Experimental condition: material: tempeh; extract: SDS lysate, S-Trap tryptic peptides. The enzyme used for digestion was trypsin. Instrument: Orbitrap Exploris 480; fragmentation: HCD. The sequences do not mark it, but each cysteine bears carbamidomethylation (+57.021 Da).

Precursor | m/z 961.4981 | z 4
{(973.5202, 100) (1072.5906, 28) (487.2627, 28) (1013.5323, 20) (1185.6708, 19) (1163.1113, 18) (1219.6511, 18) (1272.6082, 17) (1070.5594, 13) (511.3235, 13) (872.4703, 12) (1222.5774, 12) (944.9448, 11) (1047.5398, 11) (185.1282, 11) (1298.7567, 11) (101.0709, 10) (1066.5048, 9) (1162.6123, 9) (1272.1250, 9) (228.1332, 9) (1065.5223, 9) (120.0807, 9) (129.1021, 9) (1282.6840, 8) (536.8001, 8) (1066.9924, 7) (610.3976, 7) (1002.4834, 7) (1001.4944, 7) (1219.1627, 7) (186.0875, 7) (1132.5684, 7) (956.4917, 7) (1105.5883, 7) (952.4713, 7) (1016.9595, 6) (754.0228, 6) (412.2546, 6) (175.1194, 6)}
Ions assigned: 175.1194 [y1 +R], 973.5202 [y9], 487.2627 [y9 2+], 1072.5906 [y10 +V], 536.8001 [y10 2+], 1185.6708 [y11 +I], 1298.7567 [y12 +L], 185.1282 [b2 +AL], 412.2546 [b4 +VQ], 511.3235 [b5 +V], 610.3976 [b6 +V], 944.9448 [b17 2+], 1001.4944 [b18 2+ +L], 1065.5223 [b19 2+ +Q], 1222.5774 [b22 2+ +EGQ], 1272.1250 [b23 2+ +V], 956.4917 [p-H2O 4+], 186.0875 [int. GQ], 228.1332 [int. VQ], 101.0709 [imm Q], 120.0807 [imm F]
Interpretation: ALVQVVNCN[+0.9840]GERVFDGELQEGQVLIVPQNFAVAAR selected as M+2
Reliability: 75%
Other candidates: ALVQVVN[+0.9840]CNGERVFDGELQEGQVLIVPQNFAVAAR selected as M+2 (prob. 15%)